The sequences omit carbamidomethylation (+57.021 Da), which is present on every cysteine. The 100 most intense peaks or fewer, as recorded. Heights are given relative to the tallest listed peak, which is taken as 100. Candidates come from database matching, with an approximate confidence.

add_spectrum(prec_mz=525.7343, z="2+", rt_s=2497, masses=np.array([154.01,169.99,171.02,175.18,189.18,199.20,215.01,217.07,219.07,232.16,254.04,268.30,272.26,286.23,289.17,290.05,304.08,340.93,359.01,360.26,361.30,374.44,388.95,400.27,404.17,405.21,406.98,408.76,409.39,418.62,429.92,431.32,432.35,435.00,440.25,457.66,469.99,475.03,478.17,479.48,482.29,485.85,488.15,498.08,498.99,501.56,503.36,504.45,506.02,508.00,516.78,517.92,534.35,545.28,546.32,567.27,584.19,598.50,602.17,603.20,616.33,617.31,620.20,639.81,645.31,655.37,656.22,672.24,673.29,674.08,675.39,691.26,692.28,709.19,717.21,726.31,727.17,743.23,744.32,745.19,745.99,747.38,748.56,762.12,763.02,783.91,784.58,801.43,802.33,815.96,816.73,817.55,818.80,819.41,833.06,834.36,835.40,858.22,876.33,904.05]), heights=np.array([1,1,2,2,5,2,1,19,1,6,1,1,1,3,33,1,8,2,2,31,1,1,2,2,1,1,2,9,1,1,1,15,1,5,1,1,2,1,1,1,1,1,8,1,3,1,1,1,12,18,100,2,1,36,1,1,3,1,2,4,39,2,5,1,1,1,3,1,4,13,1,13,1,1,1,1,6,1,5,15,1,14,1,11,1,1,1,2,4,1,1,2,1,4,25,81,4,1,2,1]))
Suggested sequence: SESMANAAGGR
Match probability: 99%
Close rivals: none
Chemical formula: C39H67N15O17S
Precursor error: -1.9 ppm
Backbone bonds with an ion: 9 of 10
Species: Trichonephila clavipes
Peptide ends: one end was not made by the enzyme
Order not fixed by the main ion series: S1-E2
Ion assignments:
- 175.18: y1
- 232.16: y2
- 289.17: y3
- 360.26: y4
- 431.32: y5
- 545.28: y6
- 616.33: y7
- 747.38: y8
- 834.36: y9
- 217.07: b2
- 304.08: b3
- 435.00: b4
- 620.20: b6
- 691.26: b7
- 819.41: b9
- 408.76: y9-18^2
- 286.23: b3-18
- 488.15: b5-18
- 602.17: b6-18
- 603.20: b6-17
- 673.29: b7-18
- 744.32: b8-18
- 745.19: b8-17
- 801.43: b9-18
- 802.33: b9-17
- 189.18: a2
- 516.78: precursor-18^2
- 361.30: y4 iso1
- 432.35: y5 iso1
- 546.32: y6 iso1
- 617.31: y7 iso1
- 692.28: b7 iso1
- 748.56: y8 iso1
- 835.40: y9 iso1

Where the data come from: The sample was obtained from Trichonephila clavipes. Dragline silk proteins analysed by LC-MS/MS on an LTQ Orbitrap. Recorded for this sample: material: dragline silk. Protease: trypsin. Data were collected on LTQ Orbitrap. The fragment scans are low resolution (about ±0.5 m/z).